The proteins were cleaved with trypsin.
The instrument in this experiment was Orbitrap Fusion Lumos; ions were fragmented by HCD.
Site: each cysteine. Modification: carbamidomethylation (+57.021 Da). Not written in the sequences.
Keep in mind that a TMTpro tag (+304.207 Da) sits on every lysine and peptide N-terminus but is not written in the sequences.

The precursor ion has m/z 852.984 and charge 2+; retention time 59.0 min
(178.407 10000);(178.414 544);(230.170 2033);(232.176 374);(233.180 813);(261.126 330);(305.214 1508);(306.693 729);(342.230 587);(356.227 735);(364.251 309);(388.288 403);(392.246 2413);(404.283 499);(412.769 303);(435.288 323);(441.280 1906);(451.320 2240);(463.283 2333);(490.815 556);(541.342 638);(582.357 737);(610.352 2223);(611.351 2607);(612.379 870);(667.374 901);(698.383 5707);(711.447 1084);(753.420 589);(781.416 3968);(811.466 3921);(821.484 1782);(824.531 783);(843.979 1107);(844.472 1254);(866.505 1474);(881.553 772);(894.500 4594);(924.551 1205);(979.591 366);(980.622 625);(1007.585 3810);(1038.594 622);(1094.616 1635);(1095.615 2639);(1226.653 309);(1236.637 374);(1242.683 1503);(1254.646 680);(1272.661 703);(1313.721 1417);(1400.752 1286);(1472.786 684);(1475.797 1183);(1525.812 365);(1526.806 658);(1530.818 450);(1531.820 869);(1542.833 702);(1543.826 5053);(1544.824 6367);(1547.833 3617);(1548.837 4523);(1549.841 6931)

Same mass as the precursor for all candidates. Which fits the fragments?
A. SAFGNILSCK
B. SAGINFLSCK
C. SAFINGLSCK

Best fit: A

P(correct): 0.99
What each peak is: 698.383 (y3); 894.500 (b6); 781.416 (b5); 811.466 (y4); 1007.585 (b7); 1095.615 (y7); 611.351 (y2); 392.246 (b1); 463.283 (b2); 451.320 (y1); 610.352 (b3); 1094.616 (b8); 305.214 (cleaved tag); 1242.683 (y8); 866.505 (a6); 1313.721 (y9); 844.472 (p-NH3++); 924.551 (y5); 843.979 (p-H2O++); 667.374 (b4); 582.357 (a3); 1254.646 (b9); 1038.594 (y6); 753.420 (a5); 1236.637 (b9-H2O); 979.591 (a7); 435.288 (a2); 364.251 (a1); 1226.653 (a9)